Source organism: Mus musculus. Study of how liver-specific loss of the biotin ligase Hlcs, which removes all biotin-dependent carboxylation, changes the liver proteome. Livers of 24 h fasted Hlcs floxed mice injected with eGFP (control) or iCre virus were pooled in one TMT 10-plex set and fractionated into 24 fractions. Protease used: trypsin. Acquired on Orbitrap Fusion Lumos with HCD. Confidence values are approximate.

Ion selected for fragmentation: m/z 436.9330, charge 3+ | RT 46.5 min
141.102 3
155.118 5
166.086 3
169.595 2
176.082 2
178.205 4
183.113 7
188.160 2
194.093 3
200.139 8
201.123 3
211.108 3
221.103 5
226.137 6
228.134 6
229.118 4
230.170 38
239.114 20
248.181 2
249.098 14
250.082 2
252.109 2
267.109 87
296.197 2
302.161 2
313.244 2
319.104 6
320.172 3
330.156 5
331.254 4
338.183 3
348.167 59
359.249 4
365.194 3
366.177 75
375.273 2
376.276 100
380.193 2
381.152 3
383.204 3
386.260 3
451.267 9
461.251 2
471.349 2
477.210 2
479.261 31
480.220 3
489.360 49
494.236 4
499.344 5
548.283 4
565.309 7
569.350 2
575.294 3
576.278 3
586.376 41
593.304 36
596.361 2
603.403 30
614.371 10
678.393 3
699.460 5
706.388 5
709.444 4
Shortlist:
1. HEVININLK(+229.16): 0.99
Precursor error: +0.6 ppm; Observed mass: 1307.777 Da
Interpreted peaks:
141.102 3 none
155.118 5 none
166.086 3 none
169.595 2 none
176.082 2 none
178.205 4 none
183.113 7 none
188.160 2 none
194.093 3 none
200.139 8 int IN-CO
201.123 3 int EV-CO
211.108 3 int EV-H2O
221.103 5 none
226.137 6 none
228.134 6 int IN
229.118 4 int EV
230.170 38 intact tag
239.114 20 a2
248.181 2 none
249.098 14 b2-H2O
250.082 2 none
252.109 2 none
267.109 87 b2
296.197 2 none
302.161 2 none
313.244 2 none
319.104 6 none
320.172 3 none
330.156 5 none
331.254 4 none
338.183 3 a3
348.167 59 b3-H2O
359.249 4 y1-NH3
365.194 3 none
366.177 75 b3
375.273 2 none
376.276 100 y1
380.193 2 none
381.152 3 none
383.204 3 none
386.260 3 none
451.267 9 a4
461.251 2 b4-H2O
471.349 2 y2-H2O
477.210 2 none
479.261 31 b4
480.220 3 none
489.360 49 y2
494.236 4 none
499.344 5 none
548.283 4 none
565.309 7 a5
569.350 2 none
575.294 3 b5-H2O
576.278 3 b5-NH3
586.376 41 none
593.304 36 b5
596.361 2 none
603.403 30 y3
614.371 10 none
678.393 3 a6
699.460 5 y4-NH3
706.388 5 b6
709.444 4 none